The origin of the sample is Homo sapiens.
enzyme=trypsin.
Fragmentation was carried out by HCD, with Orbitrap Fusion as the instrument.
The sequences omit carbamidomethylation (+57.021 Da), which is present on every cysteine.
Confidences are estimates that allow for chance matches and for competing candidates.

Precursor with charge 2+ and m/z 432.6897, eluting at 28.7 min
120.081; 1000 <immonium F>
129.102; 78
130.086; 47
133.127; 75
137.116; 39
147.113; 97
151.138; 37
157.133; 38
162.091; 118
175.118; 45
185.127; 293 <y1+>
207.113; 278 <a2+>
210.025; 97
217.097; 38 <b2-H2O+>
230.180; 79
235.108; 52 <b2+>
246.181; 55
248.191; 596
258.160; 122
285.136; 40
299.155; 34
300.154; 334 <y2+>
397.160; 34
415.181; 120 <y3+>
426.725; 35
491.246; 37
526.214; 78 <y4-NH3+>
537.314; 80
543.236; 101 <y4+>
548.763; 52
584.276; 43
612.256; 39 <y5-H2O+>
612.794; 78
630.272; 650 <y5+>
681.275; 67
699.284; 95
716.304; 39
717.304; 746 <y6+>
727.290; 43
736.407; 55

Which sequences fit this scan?
FSSQDDR[Label:13C(6)15N(4)], 99%

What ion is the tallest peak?
The peak at m/z 120.081 is assigned to immonium F, which represents the immonium ion of phenylalanine.